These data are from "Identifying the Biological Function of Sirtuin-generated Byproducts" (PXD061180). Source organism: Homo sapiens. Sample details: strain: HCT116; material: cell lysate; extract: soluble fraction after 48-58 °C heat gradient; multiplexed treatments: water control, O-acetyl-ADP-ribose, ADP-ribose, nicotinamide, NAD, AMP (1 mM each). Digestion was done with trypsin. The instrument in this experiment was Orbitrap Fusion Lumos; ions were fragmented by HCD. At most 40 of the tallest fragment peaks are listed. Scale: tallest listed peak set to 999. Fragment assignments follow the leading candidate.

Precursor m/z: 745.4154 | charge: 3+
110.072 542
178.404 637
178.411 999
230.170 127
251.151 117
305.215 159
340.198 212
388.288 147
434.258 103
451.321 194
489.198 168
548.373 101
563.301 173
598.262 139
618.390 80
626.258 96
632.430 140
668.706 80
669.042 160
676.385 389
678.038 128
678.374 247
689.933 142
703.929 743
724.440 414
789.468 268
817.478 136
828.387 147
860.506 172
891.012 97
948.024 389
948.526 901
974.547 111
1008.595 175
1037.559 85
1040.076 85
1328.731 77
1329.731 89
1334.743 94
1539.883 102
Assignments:
H immonium: 110.072
whole tag: 305.215
y3: 340.198
b1: 434.258
internal-PEFD: 489.198
b2: 563.301
internal-ANK[+304.2071]: 618.390
internal-PEFDH: 626.258
b3: 676.385
b7 2+: 703.929
b4: 789.468
y7: 828.387
b5: 860.506
b11 2+: 948.024
b6: 974.547
First choice: [+304.2071]-EELIANK[+304.2071]PEFDHLA
Chance of being right: 0.99
Alternatives: none
Mods: a TMTpro tag on the N-terminus and a TMTpro tag on K7
Elemental formula: C89[13C]14H162N20[15N]4O30
Monoisotopic mass: 2233.2240 Da
Mass error: +0.2 ppm
Matched intensity: 40%
Bond coverage: 8 of 13
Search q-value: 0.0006
Protein match: Amidophosphoribosyltransferase (PPAT, Q06203)
Protein positions: 436-449
Organism: Homo sapiens
Measured neutral mass: 2233.224 Da
Order not shown by the fragments: P8-D11, H12-A14